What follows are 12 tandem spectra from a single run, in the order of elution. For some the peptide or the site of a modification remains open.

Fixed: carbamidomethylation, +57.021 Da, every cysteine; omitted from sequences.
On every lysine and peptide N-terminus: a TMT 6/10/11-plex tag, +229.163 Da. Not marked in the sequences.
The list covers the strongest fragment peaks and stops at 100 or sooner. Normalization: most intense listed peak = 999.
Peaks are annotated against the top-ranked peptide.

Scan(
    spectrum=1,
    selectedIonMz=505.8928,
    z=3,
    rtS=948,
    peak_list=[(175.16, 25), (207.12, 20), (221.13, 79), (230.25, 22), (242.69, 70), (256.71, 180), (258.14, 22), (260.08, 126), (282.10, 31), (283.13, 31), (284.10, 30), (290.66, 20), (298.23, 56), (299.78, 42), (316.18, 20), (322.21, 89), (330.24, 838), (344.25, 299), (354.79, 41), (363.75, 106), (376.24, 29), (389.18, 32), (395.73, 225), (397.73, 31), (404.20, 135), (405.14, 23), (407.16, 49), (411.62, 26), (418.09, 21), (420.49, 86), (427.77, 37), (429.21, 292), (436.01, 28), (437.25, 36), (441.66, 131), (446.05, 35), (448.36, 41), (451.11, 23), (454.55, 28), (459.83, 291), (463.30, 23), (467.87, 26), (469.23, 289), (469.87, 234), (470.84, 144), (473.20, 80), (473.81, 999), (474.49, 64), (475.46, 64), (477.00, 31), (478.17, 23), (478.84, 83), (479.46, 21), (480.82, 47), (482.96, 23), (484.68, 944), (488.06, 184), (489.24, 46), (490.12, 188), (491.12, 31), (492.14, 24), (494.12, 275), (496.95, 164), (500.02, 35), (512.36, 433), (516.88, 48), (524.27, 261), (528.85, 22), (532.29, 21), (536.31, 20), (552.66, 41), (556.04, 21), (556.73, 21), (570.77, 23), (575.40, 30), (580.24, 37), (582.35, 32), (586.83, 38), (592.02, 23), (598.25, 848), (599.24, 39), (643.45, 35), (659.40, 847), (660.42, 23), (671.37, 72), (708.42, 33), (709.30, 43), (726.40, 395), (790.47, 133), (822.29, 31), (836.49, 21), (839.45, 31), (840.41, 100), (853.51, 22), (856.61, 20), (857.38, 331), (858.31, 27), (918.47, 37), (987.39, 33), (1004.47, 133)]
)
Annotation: 175.16 y1, 469.23 y3, 598.25 y4, 726.40 y5, 363.75 y5(2+), 857.38 y6, 429.21 y6(2+), 1004.47 y7, 586.83 y9(2+), 344.25 b1, 512.36 b3, 256.71 b3(2+), 659.40 b4, 330.24 b4(2+), 790.47 b5, 395.73 b5(2+), 918.47 b6, 459.83 b6(2+), 524.27 b7(2+), 580.24 y4-18, 599.24 y4 M+1, 660.42 b4 M+1, 858.31 y6 M+1
Putative peptide: NPAM[+15.9949]MQEM[+31.9898]MR
Reliability: 65%
Other possibilities: NPAM[+15.9949]MQEMM[+31.9898]R - 25%
Same sequence; the site is what is uncertain.

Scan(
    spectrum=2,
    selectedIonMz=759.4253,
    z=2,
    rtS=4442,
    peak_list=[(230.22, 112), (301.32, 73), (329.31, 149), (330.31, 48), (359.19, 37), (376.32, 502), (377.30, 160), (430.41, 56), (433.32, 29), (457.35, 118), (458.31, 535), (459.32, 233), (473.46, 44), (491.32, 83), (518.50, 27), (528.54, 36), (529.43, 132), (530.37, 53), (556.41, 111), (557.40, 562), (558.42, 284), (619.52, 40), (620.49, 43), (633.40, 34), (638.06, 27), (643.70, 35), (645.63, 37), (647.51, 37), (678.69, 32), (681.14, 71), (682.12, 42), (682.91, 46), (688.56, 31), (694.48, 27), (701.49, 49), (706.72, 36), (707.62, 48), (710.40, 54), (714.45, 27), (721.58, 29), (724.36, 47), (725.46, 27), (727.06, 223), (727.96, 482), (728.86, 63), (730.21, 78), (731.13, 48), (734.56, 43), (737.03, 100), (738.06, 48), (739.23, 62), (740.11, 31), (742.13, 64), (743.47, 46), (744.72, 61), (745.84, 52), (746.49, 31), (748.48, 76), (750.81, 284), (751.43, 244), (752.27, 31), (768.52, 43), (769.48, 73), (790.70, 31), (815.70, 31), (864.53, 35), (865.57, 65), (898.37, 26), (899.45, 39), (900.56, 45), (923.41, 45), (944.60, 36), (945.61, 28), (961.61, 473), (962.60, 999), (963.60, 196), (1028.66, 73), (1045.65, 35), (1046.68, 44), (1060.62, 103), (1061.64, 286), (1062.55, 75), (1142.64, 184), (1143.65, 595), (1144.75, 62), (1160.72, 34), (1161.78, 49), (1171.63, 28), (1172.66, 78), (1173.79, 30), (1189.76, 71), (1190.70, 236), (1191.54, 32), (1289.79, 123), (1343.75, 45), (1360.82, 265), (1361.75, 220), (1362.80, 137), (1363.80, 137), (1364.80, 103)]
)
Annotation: 376.32 y1, 491.32 y2, 619.52 y3, 864.53 y5, 961.61 y6, 1060.62 y7, 1189.76 y8, 329.31 b1, 458.31 b2, 557.40 b3, 768.52 b5, 899.45 b6, 1142.64 b8, 944.60 y6-17, 1171.63 y8-18, 1172.66 y8-17, 751.43 b5-17, 301.32 a1, 430.41 a2, 529.43 a3, 750.81 precursor-18(2+), 377.30 y1 M+1, 752.27 b5-17 M+1, 1173.79 y8-17 M+1
Putative peptide: VQ[+0.9840]VPNMQDK
Reliability: 60%
Other possibilities: VQVPN[+0.9840]MQDK - 30%; VQVPNMQ[+0.9840]DK - 10%
Same sequence; the site is what is uncertain.

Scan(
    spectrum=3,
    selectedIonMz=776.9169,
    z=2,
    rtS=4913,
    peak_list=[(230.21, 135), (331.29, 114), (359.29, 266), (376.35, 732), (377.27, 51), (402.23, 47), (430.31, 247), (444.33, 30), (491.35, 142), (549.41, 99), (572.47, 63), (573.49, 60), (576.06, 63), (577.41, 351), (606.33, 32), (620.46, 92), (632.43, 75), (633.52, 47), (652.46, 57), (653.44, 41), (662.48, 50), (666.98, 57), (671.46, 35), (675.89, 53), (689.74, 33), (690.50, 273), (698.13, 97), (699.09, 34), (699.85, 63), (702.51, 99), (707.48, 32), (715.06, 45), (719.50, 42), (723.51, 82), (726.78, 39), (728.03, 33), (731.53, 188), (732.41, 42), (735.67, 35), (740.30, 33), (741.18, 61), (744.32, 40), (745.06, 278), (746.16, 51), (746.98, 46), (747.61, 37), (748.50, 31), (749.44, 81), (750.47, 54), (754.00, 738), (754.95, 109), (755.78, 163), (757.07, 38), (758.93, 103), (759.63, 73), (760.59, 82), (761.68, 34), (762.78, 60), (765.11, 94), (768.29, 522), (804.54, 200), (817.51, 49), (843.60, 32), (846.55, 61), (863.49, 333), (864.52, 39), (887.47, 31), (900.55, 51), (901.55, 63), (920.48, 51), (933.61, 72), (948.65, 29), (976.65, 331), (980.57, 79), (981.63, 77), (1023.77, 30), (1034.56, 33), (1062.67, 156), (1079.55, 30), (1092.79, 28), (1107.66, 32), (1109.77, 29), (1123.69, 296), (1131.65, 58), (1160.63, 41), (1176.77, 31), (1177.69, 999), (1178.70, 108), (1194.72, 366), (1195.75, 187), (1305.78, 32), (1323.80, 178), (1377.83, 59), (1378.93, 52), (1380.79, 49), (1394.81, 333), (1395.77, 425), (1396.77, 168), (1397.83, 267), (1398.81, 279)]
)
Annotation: 376.35 y1, 491.35 y2, 620.46 y3, 749.44 y4, 863.49 y5, 976.65 y6, 1123.69 y7, 1194.72 y8, 359.29 b1, 430.31 b2, 577.41 b3, 690.50 b4, 804.54 b5, 933.61 b6, 1062.67 b7, 1177.69 b8, 731.53 y4-18, 846.55 y5-17, 1176.77 y8-18, 1160.63 b8-17, 331.29 a1, 549.41 a3, 662.48 a4, 768.29 precursor-18(2+), 377.27 y1 M+1, 864.52 y5 M+1, 1178.70 b8 M+1, 1195.75 y8 M+1
Putative peptide: EAFLNT[+27.9949]EDK
Reliability: 90%
Calculated mass: 1551.8186 Da
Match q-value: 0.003
Residues whose order the peaks leave open: none

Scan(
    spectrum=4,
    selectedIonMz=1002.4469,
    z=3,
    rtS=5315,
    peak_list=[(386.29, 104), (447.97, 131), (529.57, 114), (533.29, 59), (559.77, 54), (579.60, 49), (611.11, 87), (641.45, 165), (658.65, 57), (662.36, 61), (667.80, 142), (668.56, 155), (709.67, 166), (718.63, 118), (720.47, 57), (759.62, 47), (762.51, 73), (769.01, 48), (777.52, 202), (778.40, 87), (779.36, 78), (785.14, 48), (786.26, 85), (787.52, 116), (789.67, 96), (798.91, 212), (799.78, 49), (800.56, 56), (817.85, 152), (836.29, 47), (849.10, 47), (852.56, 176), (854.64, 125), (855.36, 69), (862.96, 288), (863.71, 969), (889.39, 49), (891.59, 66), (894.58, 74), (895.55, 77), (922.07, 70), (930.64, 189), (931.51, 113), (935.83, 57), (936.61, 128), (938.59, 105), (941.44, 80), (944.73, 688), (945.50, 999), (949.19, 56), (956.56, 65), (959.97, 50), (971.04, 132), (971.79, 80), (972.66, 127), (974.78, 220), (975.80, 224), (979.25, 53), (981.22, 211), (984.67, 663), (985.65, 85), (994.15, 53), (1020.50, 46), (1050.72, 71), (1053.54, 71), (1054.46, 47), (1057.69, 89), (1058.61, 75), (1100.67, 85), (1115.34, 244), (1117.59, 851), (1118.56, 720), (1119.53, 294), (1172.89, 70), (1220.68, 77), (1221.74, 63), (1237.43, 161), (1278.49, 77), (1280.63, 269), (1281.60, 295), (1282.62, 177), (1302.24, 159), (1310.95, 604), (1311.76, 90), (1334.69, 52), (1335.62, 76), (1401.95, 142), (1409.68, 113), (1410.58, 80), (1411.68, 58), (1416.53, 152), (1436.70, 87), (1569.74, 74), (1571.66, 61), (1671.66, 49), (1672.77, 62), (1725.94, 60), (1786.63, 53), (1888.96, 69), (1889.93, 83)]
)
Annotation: 386.29 y3, 533.29 y4, 662.36 y5, 777.52 y6, 1020.50 y8, 1117.59 y9, 1280.63 y10, 1409.68 y11, 1569.74 y12, 974.78 y15(2+), 579.60 b3, 894.58 b6, 447.97 b6(2+), 1057.69 b7, 529.57 b7(2+), 1220.68 b8, 611.11 b8(2+), 1335.62 b9, 668.56 b9(2+), 1436.70 b10, 798.91 b11(2+), 1725.94 b12, 863.71 b12(2+), 1888.96 b13, 944.73 b13(2+), 1050.72 b15(2+), 1115.34 b16(2+), 1172.89 b17(2+), 1237.43 b18(2+), 1310.95 b19(2+), 1416.53 b21(2+), 889.39 y7-17, 854.64 b12-18(2+), 984.67 b14-18(2+), 778.40 y6 M+1, 1058.61 b7 M+1, 1118.56 y9 M+1, 1221.74 b8 M+1, 1410.58 y11 M+1, 1889.93 b13 M+1
Putative peptide: IVHSLDYYN[+0.9840]TCEYPNEDEM[+15.9949]PNR
Reliability: 65%
Other possibilities: IVHSLDYYNTCEYPN[+0.9840]EDEM[+15.9949]PNR - 5%
Same sequence; the site is what is uncertain.

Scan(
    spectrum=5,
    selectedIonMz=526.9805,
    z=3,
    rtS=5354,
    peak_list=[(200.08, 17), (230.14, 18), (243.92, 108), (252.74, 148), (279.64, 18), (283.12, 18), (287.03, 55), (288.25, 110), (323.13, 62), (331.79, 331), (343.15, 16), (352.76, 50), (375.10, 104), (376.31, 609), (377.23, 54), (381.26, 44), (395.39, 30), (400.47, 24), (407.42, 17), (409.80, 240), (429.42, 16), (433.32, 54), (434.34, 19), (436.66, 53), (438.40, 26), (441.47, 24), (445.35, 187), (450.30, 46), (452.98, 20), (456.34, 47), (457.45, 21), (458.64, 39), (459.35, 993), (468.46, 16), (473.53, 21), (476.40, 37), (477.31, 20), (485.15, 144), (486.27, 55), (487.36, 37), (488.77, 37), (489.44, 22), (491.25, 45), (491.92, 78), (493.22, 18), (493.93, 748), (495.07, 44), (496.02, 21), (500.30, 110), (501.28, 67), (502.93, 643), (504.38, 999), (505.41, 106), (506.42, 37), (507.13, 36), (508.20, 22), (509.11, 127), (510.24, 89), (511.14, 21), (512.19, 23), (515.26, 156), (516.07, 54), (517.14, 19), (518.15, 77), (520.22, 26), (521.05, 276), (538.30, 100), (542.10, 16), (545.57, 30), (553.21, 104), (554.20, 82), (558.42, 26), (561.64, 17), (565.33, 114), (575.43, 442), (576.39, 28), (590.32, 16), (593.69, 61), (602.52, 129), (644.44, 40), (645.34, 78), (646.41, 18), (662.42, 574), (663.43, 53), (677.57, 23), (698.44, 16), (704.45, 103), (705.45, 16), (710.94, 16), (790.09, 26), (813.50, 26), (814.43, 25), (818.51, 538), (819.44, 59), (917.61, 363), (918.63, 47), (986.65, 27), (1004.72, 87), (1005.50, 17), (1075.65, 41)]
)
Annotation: 376.31 y1, 504.38 y2, 252.74 y2(2+), 662.42 y4, 331.79 y4(2+), 381.26 y5(2+), 438.40 y6(2+), 476.40 b2, 704.45 b4, 818.51 b5, 409.80 b5(2+), 917.61 b6, 459.35 b6(2+), 1075.65 b8, 538.30 b8(2+), 602.52 b9(2+), 644.44 y4-18, 288.25 y3(2+) or b3(2+), 493.93 b7-18(2+) or y7-18(2+), 502.93 y7(2+) or b7(2+), 575.43 y3 or b3, 1004.72 y7 or b7, 521.05 precursor-18(3+), 505.41 y2 M+1, 663.43 y4 M+1, 705.45 b4 M+1, 819.44 b5 M+1, 918.63 b6 M+1
Putative peptide: FVVQ[+0.9840]NVSAQK
Reliability: 40%

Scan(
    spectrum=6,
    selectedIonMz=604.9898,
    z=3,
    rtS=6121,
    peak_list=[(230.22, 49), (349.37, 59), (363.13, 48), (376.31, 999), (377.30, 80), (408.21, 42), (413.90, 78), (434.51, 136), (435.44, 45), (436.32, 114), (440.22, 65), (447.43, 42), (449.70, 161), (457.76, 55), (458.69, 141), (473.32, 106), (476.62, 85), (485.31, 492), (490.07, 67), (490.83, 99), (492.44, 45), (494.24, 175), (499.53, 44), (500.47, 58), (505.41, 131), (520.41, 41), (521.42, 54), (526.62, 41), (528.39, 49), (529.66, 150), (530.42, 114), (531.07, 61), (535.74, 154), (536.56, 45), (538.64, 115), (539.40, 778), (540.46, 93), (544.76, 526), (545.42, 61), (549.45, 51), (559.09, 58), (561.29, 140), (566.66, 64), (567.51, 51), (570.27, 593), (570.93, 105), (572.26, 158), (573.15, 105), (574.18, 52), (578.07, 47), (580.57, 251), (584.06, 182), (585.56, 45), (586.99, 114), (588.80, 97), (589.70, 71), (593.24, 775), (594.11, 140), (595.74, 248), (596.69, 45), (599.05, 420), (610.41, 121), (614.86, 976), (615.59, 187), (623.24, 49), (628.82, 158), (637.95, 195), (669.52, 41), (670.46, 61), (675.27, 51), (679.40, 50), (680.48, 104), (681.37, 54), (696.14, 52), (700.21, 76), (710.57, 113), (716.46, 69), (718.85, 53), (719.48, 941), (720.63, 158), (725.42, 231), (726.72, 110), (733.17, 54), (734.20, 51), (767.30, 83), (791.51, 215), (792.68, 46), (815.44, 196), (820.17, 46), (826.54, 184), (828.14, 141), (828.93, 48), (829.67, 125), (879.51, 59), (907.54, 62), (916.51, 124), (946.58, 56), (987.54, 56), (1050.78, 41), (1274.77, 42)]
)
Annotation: 376.31 y1, 539.40 y2, 610.41 y3, 725.42 y4, 826.54 y5, 549.45 y8(2+), 473.32 b2, 716.46 b4, 815.44 b5, 916.51 b6, 458.69 b6(2+), 987.54 b7, 494.24 b7(2+), 544.76 b8(2+), 1274.77 b10, 637.95 b10(2+), 719.48 b11(2+), 879.51 y6-18, 490.83 y7-18(2+), 485.31 b7-18(2+), 593.24 b9-18(2+), 628.82 b10-18(2+), 710.57 b11-18(2+), 449.70 y6(2+) or b6-18(2+), 599.05 precursor-18(3+), 377.30 y1 M+1, 540.46 y2 M+1
Putative peptide: GWQDVTATS[+27.9949]AYK
Reliability: 85%
Calculated mass: 1811.9460 Da
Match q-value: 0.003
Residues whose order the peaks leave open: G1-W2, Q3-D4

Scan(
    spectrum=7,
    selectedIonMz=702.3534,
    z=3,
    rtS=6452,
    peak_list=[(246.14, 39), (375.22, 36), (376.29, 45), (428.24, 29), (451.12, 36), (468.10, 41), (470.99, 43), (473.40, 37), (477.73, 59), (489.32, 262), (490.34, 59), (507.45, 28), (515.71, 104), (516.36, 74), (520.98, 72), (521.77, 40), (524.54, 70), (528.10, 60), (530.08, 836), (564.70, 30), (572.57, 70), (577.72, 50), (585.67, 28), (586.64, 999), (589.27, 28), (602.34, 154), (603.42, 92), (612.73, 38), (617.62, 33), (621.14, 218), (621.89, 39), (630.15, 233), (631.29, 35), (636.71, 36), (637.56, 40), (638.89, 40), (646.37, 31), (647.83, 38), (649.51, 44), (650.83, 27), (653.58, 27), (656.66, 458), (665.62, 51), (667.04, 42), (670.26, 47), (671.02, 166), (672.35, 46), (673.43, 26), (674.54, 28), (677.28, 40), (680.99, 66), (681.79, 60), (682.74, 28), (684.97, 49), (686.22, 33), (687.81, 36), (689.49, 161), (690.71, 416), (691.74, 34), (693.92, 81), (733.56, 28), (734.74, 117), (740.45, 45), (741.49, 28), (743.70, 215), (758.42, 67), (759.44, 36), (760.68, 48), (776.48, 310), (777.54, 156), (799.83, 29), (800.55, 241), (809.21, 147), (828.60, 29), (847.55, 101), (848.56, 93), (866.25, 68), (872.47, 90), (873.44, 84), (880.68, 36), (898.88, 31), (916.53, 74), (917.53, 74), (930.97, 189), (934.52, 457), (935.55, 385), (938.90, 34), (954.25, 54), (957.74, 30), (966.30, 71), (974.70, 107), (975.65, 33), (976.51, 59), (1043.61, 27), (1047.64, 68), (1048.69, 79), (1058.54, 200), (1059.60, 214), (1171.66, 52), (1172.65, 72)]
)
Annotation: 246.14 y2, 375.22 y3, 489.32 y4, 602.34 y5, 689.49 y6, 776.48 y7, 847.55 y8, 934.52 y9, 1047.64 y10, 674.54 y12(2+), 473.40 b2, 872.47 b6, 1058.54 b7, 530.08 b7(2+), 1171.66 b8, 586.64 b8(2+), 630.15 b9(2+), 809.21 b13(2+), 672.35 y6-17, 693.92 y13-18(2+), 740.45 b5-18, 621.14 b9-18(2+), 656.66 b10-18(2+), 743.70 b12-18(2+), 490.34 y4 M+1, 777.54 y7 M+1
Putative peptide: NEIN[+0.9840]GNWISASSINEAR
Reliability: 80%
Other possibilities: NEINGN[+0.9840]WISASSINEAR - 10%
Same sequence; the site is what is uncertain.

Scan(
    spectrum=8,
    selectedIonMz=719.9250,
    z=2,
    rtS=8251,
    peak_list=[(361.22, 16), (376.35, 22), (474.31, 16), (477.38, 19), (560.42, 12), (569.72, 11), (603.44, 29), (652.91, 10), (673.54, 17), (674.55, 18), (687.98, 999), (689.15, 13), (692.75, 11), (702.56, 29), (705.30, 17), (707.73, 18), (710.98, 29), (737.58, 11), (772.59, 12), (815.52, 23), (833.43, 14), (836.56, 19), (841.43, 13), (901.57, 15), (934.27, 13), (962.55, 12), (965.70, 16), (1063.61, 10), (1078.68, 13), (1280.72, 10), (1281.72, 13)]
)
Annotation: 376.35 y1, 477.38 y2, 603.44 b3, 702.56 b4, 815.52 b5, 962.55 b6, 1063.61 b7, 710.98 precursor-18(2+)
Putative peptide: MLEVLM[+15.9949]TK
Reliability: 90%
Calculated mass: 1437.8341 Da
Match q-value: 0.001
Residues whose order the peaks leave open: M1-E3

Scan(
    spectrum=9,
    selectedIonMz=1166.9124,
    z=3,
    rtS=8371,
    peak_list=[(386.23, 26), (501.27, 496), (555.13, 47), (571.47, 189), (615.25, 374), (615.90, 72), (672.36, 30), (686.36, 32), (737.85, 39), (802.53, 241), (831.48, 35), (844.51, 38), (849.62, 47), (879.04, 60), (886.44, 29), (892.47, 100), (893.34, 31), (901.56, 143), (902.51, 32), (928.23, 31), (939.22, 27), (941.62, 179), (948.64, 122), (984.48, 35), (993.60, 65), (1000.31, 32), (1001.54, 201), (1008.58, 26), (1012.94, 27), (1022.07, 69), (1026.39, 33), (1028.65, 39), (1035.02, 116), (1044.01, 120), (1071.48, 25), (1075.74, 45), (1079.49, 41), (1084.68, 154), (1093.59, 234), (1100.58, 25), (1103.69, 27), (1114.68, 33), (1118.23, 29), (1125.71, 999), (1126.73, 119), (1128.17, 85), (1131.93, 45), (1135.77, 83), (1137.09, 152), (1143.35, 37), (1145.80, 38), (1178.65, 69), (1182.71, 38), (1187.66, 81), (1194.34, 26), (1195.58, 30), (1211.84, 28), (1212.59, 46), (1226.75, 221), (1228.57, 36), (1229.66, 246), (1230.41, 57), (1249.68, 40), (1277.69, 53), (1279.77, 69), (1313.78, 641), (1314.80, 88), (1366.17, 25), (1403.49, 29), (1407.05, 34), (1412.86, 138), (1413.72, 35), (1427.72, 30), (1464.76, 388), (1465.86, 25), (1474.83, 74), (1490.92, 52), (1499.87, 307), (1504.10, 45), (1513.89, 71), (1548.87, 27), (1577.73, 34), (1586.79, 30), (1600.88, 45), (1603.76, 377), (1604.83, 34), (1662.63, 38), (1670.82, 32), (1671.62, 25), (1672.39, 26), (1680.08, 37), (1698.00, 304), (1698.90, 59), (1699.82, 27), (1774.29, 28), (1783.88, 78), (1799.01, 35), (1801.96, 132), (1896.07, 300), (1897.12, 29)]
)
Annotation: 571.47 y5, 844.51 y8, 941.62 y9, 1028.65 y10, 1125.71 y11, 1226.75 y12, 1313.78 y13, 1412.86 y14, 1513.89 y15, 1600.88 y16, 1698.00 y17, 849.62 y17(2+), 1799.01 y18, 1896.07 y19, 948.64 y19(2+), 1135.77 y23(2+), 1249.68 y25(2+), 1499.87 y30(2+), 886.44 b6, 1001.54 b7, 1114.68 b8, 1229.66 b9, 615.25 b9(2+), 672.36 b11(2+), 1474.83 b12, 1603.76 b13, 802.53 b13(2+), 1801.96 b15, 901.56 b15(2+), 993.60 b17(2+), 1044.01 b18(2+), 1093.59 b19(2+), 1137.09 b20(2+), 1187.66 b21(2+), 1279.77 b23(2+), 1464.76 b27(2+), 1577.73 b29(2+), 1212.59 b9-17, 1586.79 b13-17, 1783.88 b15-18, 892.47 b15-18(2+), 1035.02 b18-18(2+), 1084.68 b19-18(2+), 1128.17 b20-18(2+), 501.27 b2 or b7(2+), 1126.73 y11 M+1, 1314.80 y13 M+1, 1413.72 y14 M+1, 1604.83 b13 M+1, 1698.90 y17 M+1, 1897.12 y19 M+1
Putative peptide: RDPSSNDIN[+0.9840]GGMEPTPSTVSTPSPSADLLGLR
Reliability: 98%
Calculated mass: 3497.7147 Da
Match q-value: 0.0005
Residues whose order the peaks leave open: R1-D2, P3-N6, S25-D27, G30-R32

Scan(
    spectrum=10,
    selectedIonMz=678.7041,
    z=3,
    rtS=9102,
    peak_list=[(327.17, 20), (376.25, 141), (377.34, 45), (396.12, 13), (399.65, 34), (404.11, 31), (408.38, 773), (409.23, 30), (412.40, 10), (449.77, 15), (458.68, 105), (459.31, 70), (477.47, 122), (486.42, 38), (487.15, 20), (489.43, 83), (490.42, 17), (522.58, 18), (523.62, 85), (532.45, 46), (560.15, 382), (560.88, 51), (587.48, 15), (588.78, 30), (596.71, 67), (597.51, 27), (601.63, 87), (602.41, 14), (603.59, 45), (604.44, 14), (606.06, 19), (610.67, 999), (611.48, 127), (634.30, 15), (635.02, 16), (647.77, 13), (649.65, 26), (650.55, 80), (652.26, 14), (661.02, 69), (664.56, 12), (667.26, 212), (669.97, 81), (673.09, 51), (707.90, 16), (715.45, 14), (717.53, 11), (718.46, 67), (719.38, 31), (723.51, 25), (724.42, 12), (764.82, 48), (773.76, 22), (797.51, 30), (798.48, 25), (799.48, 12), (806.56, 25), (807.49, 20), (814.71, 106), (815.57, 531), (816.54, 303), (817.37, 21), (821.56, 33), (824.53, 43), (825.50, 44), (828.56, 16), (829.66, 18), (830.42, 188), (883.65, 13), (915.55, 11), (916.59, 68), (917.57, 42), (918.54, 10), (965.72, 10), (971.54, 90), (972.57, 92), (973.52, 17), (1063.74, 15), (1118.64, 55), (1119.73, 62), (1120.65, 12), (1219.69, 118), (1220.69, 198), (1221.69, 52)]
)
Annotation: 376.25 y1, 489.43 y2, 718.46 y4, 815.57 y5, 408.38 y5(2+), 916.59 y6, 458.68 y6(2+), 723.51 b5, 824.53 b6, 971.54 b7, 486.42 b7(2+), 1118.64 b8, 560.15 b8(2+), 1219.69 b9, 610.67 b9(2+), 797.51 y5-18, 806.56 b6-18, 477.47 b7-18(2+), 601.63 b9-18(2+), 377.34 y1 M+1, 490.42 y2 M+1, 719.38 y4 M+1, 724.42 b5 M+1, 816.54 y5 M+1, 917.57 y6 M+1
Putative peptide: TGTAYTFFTPNN[+0.9840]IK
Reliability: 80%
Other possibilities: TGTAYTFFTPN[+0.9840]NIK - 15%
Same sequence; the site is what is uncertain.

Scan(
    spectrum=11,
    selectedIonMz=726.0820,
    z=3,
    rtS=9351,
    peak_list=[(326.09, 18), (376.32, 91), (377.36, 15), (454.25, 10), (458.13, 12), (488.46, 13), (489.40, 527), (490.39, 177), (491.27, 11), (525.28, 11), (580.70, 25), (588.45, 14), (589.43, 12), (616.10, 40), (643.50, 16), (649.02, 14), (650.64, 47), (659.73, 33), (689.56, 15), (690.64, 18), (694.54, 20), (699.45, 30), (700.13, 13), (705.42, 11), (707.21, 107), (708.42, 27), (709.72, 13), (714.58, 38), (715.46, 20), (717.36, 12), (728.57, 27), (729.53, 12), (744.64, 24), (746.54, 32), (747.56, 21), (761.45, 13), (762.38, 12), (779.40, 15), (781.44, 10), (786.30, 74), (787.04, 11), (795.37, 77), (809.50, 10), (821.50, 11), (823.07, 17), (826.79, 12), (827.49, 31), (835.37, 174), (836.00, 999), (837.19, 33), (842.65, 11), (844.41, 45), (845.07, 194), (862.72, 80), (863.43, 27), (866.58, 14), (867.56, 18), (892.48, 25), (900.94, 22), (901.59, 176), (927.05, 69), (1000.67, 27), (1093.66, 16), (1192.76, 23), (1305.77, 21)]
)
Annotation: 376.32 y1, 489.40 y2, 746.54 y5, 862.72 b6, 616.10 b10(2+), 744.64 b13(2+), 900.94 b16(2+), 728.57 y5-18, 1000.67 y8-17, 699.45 y12-18(2+), 707.21 b12-18(2+), 835.37 b15-18(2+), 377.36 y1 M+1, 490.39 y2 M+1, 729.53 y5-18 M+1
Putative peptide: DM[+15.9949]GLVTPEAASLGTVIK
Reliability: 99%
Calculated mass: 2175.2227 Da
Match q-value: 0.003
Residues whose order the peaks leave open: D1-T6, P7-A10, S11-L12, T14-V15

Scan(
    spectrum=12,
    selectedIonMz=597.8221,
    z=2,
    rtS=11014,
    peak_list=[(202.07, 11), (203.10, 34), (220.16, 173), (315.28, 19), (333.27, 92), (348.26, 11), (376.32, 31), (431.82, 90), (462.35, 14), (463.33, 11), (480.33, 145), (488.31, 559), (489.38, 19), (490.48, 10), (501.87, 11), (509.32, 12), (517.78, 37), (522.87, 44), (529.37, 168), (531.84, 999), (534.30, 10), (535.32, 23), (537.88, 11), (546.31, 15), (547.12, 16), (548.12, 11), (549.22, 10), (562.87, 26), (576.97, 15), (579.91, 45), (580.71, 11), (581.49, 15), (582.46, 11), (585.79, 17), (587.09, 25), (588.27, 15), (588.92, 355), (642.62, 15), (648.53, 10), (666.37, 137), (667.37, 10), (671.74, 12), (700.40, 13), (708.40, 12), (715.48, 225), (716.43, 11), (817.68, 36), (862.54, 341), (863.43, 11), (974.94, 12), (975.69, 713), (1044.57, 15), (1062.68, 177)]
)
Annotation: 220.16 y2, 333.27 y3, 480.33 y4, 666.37 y5, 529.37 b3, 715.48 b4, 862.54 b5, 975.69 b6, 1062.68 b7, 203.10 y2-17, 588.92 precursor-18(2+), 667.37 y5 M+1, 716.43 b4 M+1, 863.43 b5 M+1
Putative peptide: EAVWFLSN
Reliability: 99%
Calculated mass: 1193.6284 Da
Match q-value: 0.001
Residues whose order the peaks leave open: E1-V3

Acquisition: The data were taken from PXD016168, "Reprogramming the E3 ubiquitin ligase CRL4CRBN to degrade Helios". Sample source (organism): Homo sapiens. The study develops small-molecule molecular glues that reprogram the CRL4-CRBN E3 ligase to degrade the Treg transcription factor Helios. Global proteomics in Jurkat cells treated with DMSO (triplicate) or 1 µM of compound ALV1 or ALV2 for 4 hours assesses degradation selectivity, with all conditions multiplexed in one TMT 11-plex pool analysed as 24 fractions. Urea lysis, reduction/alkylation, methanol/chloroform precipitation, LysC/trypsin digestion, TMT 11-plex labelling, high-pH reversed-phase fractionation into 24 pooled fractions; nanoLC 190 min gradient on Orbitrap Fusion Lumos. Sample conditions: run type: fraction series; strain: Jurkat; material: cells; health: T-cell acute lymphoblastic leukemia cell line; time: 4 hours; tmt channels: vehicle (DMSO) x3, ALV1 1 µM, ALV2 1 µM; fraction: 17. Protein digestion was performed with trypsin. Instrument: Orbitrap Fusion Lumos; fragmentation: CID. Low-resolution MS/MS; allow 0.5 m/z on fragment masses.